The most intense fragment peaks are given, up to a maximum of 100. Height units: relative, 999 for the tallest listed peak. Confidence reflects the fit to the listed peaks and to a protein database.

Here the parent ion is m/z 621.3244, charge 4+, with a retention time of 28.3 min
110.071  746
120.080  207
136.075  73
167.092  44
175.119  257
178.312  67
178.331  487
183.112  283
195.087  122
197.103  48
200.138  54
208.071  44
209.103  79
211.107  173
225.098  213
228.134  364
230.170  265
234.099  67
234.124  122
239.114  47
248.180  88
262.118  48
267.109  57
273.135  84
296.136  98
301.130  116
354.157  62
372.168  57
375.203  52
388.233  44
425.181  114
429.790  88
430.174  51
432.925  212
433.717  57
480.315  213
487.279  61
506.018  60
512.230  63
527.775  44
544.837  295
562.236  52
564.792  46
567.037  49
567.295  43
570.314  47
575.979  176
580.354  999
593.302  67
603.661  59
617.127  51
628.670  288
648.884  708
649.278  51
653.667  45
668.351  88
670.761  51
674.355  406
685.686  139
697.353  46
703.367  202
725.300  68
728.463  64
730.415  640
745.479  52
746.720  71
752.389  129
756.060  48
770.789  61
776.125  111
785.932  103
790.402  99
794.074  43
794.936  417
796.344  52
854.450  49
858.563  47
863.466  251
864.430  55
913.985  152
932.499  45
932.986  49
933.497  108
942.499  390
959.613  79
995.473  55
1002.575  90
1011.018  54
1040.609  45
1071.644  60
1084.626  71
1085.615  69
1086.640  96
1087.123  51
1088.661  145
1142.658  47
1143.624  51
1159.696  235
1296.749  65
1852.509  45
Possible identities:
#1 LNFSHGTHEYHAETIK(+229.16)NVR 0.99
Modifications: a TMT 6/10/11-plex tag on K16 | Formula: C107[13C]4H169N32[15N]O32 | Monoisotopic mass: 2481.2716 Da | Mass error: -1.2 ppm | Bond coverage: 17 of 18 | Protein match: Pyruvate kinase PKM (PKM, P14618) | Protein's organism: Homo sapiens | Precursor neutral mass: 2481.268 Da | Residues the ladder does not order: N17-V18
Peaks accounted for:
175.12 → y1
388.23 → y3
745.48 → y4
858.56 → y5
429.79 → y5(2+)
959.61 → y6
480.32 → y6(2+)
1088.66 → y7
544.84 → y7(2+)
1159.70 → y8
580.35 → y8(2+)
1296.75 → y9
648.88 → y9(2+)
432.93 → y9(3+)
730.42 → y10(2+)
487.28 → y10(3+)
794.94 → y11(2+)
863.47 → y12(2+)
575.98 → y12(3+)
913.99 → y13(2+)
942.50 → y14(2+)
628.67 → y14(3+)
1011.02 → y15(2+)
674.36 → y15(3+)
703.37 → y16(3+)
527.78 → y16(4+)
752.39 → y17(3+)
790.40 → y18(3+)
228.13 → b2
375.20 → b3
512.23 → b9(2+)
728.46 → y4-NH3
1071.64 → y7-NH3
785.93 → y11-H2O(2+)
854.45 → y12-H2O(2+)
933.50 → y14-H2O(2+)
211.11 → b2-NH3
200.14 → a2
167.09 → int(HG-CO)
195.09 → int(HG)
197.10 → int(SH-CO)
209.10 → int(HA)
225.10 → int(SH)
234.12 → int(NF-CO)
239.11 → int(TH)
262.12 → int(NF)
267.11 → int(HE)
273.14 → int(YH-CO)
296.14 → int(HGT)
301.13 → int(YH)
354.16 → int(FSH-H2O)
372.17 → int(FSH)
425.18 → int(GTHE)
430.17 → int(HEY)
110.07 → immonium H
120.08 → immonium F
136.08 → immonium Y
230.17 → tag ion

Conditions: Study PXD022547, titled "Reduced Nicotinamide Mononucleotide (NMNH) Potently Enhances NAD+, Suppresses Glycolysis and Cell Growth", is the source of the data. The sample is from Homo sapiens. Recorded for this sample: material: cultured cells. Digestion enzyme: trypsin. Instrument: Orbitrap Fusion Lumos; fragmentation: HCD.